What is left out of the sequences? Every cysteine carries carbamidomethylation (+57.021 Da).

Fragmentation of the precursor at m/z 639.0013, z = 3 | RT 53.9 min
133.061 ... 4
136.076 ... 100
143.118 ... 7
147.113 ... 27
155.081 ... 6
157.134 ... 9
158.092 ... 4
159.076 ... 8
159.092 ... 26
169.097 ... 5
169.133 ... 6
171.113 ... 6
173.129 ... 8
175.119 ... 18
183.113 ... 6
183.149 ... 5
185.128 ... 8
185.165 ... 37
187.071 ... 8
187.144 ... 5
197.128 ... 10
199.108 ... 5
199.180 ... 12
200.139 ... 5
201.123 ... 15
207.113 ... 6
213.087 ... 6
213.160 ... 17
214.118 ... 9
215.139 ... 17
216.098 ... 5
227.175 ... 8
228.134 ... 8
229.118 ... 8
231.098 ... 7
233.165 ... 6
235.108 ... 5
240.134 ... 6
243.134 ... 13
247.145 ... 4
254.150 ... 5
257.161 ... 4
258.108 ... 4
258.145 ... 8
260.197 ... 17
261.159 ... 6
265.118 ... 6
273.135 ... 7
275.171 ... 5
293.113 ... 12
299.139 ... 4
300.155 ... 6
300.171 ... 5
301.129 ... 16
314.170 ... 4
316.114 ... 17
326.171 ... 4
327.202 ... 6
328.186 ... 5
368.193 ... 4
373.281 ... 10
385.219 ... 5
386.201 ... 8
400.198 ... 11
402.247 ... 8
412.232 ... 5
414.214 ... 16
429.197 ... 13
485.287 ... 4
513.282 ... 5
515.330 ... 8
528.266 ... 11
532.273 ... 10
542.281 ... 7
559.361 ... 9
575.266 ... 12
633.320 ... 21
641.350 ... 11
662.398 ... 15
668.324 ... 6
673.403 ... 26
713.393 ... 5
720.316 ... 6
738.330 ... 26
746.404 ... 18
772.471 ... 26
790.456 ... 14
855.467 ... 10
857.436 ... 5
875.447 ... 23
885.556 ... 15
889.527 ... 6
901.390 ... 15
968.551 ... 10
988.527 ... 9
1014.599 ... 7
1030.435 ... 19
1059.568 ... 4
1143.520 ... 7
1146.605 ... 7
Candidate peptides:
#1 KSTEEYYELVNWLLK - firm, 99%
Mods: none | Monoisotopic mass: 1913.9775 Da | Error: +2.4 ppm | Bonds covered: 10 of 14 | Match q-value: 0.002 | Organism: Aliivibrio salmonicida | Peptide ends: one end was not made by the enzyme | Order not fixed by the main ion series: K1-E5
Fragment annotation: {"imm Y": 136.076, "y1": 147.113, "b6": 738.330, "y5": 673.403, "y6": 772.471, "p-NH3³⁺": 633.320, "b8": 1030.435, "y2": 260.197, "internal-NWL": 414.214, "y7": 885.556, "b7": 901.390, "b4-NH3": 429.197, "b5": 575.266, "internal-VNW": 400.198, "y3": 373.281, "y4": 559.361, "y8": 1014.599, "b9": 1143.520, "b6-H2O": 720.316, "b3-NH3": 300.155, "internal-LVN": 327.202, "y3²⁺": 187.144, "internal-LVNW": 513.282, "b2-NH3": 199.108}

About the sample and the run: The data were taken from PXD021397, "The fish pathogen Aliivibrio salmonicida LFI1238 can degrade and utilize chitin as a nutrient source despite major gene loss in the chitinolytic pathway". Sample source (organism): Aliivibrio salmonicida LFI1238. Experimental condition: strain: LFI1238; medium: minimal medium with 1% beta-chitin as sole carbon source; time: mid-exponential phase. Protease: trypsin. Note that the data were acquired on Q Exactive with HCD fragmentation.